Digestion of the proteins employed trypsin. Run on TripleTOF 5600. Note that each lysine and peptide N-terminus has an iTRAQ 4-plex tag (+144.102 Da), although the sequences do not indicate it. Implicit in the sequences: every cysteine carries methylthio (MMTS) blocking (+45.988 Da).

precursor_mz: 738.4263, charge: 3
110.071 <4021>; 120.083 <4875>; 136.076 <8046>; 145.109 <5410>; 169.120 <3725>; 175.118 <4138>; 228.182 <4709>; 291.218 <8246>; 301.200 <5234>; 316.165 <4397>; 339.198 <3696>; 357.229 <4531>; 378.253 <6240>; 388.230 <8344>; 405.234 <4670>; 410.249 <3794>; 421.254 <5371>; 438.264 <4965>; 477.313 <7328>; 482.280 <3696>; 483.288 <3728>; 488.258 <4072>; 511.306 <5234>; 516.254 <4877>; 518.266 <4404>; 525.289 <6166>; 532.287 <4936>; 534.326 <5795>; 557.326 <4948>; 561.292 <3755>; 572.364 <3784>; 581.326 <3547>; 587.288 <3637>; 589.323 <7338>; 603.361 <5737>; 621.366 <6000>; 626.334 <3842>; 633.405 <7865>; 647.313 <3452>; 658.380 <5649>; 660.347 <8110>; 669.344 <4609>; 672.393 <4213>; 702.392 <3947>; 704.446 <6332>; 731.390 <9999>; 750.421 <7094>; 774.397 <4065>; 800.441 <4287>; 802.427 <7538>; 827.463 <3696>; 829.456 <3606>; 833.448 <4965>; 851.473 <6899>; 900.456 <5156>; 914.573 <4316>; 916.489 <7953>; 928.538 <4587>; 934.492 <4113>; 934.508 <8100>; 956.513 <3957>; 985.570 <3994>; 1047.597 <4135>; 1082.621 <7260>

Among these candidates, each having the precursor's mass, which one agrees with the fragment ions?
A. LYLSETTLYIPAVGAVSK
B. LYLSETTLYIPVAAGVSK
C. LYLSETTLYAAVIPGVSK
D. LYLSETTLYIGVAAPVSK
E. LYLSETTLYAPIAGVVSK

(E)
How many b and y ions does each candidate match? 8 for A, 7 for B, 8 for C, 7 for D and 10 for E.

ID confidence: 99%
Ions assigned:
136.076,Y immonium
145.109,whole tag
291.218,y1
378.253,y2
421.254,b2
477.313,y3
603.361,b4-H2O
621.366,b4
633.405,y5
704.446,y6
750.421,b5
833.448,b6-H2O
851.473,b6
914.573,y8
934.508,b7-H2O
1047.597,b8-H2O